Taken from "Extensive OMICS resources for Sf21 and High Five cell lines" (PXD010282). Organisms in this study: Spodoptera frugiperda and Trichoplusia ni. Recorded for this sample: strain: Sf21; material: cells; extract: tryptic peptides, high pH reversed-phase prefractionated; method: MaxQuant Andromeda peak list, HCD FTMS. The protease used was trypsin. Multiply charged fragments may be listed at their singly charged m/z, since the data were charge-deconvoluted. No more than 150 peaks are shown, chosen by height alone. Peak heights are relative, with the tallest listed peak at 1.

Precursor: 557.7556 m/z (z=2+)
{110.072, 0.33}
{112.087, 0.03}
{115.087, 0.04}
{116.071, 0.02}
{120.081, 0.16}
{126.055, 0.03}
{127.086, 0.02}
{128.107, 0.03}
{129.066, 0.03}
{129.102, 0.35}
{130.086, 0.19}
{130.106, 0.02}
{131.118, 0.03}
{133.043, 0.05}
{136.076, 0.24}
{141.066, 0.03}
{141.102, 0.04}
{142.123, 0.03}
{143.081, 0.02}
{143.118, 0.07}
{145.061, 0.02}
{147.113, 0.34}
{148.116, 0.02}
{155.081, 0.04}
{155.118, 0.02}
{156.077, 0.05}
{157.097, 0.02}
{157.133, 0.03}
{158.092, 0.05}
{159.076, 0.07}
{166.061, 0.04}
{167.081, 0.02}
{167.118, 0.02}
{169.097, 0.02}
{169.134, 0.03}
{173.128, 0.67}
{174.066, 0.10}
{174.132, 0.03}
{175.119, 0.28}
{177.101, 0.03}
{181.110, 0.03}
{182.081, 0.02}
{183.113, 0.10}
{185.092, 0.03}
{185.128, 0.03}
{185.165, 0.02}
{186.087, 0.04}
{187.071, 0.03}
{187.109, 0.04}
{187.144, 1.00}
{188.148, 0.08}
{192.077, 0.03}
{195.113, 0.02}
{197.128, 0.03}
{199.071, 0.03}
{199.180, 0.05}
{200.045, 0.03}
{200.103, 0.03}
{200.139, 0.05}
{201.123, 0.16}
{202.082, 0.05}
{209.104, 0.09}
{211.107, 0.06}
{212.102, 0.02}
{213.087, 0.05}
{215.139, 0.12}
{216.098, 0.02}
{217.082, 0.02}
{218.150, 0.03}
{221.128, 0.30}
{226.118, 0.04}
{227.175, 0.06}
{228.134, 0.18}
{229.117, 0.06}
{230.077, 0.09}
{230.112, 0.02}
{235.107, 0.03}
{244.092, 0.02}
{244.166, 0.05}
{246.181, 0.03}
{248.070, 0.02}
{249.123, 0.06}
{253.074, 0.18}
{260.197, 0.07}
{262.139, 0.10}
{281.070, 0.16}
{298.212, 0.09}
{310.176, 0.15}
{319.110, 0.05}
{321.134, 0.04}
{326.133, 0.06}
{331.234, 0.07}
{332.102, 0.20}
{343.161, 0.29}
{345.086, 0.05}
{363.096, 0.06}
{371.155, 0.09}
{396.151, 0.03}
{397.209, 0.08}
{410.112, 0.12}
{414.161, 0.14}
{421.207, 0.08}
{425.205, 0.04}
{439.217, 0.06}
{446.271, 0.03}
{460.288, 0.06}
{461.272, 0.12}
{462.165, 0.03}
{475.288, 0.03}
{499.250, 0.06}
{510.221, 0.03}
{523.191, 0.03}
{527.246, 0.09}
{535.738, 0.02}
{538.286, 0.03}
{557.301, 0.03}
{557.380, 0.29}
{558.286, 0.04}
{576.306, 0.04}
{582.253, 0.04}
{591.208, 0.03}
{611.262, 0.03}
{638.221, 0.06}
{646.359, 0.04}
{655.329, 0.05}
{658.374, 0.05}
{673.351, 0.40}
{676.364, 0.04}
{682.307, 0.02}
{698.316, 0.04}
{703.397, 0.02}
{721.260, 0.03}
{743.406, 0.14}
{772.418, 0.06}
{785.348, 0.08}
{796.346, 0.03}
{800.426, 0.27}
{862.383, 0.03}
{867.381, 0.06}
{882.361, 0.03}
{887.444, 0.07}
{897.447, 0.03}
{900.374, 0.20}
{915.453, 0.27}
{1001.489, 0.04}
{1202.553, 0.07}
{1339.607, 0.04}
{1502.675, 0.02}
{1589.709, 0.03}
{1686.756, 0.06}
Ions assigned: y1 +K at 147.113 | y2 +Y at 310.176 | y3 +E at 439.217 | y4 +V at 538.286 | y5 +C(cam) at 698.316 | y6 +S at 785.348 | y7 +D at 900.374 | b2 +TL at 215.139 | y1-H2O at 129.102 | y1-NH3 at 130.086 | y3-H2O at 421.207 | y7-H2O at 882.361 | b2-H2O at 197.128 | a2 at 187.144 | DSC(cam)-H2O internal at 345.086 | DSC(cam) internal at 363.096 | DSC(cam)V internal at 462.165 | immonium C(cam) at 133.043 | immonium Y at 136.076 | y1-H2O M+1 at 130.106 | y1 M+1 at 148.116 | a2 M+1 at 188.148
First choice: TLDSC(cam)VEYK
Conf.: firm
Modified residues: carbamidomethylation on C5
Theoretical neutral mass: 1113.5012 Da
Share of listed intensity explained: 26%
Cleavages seen: 7 of 8